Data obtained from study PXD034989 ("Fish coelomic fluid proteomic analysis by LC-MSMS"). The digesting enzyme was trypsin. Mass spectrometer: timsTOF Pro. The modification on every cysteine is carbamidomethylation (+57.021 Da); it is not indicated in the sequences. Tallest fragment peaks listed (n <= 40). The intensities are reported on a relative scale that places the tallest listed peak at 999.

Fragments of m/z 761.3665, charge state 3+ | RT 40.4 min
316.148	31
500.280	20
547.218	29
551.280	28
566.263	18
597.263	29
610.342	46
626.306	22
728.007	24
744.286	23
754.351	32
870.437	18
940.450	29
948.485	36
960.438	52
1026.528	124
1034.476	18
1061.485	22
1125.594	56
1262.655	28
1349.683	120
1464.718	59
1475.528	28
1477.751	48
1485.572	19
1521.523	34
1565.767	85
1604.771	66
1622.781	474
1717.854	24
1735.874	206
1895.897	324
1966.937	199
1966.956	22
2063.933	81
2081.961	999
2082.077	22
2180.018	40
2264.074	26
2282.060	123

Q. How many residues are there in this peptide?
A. Number of residues: 21.

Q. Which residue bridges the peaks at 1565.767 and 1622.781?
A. The observed gap, 57.014, agrees with the residue mass of glycine (G), 57.021.

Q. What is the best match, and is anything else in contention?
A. TVDACIGTDSHVSSLEHVQAR (0.99)

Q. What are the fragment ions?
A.
610.342 → y5
1026.528 → y9
1125.594 → y10
1262.655 → y11
1349.683 → y12
1464.718 → y13
1565.767 → y14
1622.781 → y15
1735.874 → y16
1895.897 → y17
1966.937 → y18
2081.961 → y19
316.148 → b3
547.218 → b5
1604.771 → y15-H2O
1717.854 → y16-H2O
2063.933 → y19-H2O

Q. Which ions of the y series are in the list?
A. y5, y9, y10, y11, y12, y13, y14, y15, y16, y17, y18 and y19.

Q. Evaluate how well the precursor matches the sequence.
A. We calculate m/z 761.3658, so the error is +0.9 ppm.

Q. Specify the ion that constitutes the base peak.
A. At m/z 2081.961: y19, corresponding to the last 19 residues (DACIGTDSHVSSLEHVQAR), charge 1+.

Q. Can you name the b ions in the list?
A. b3 and b5.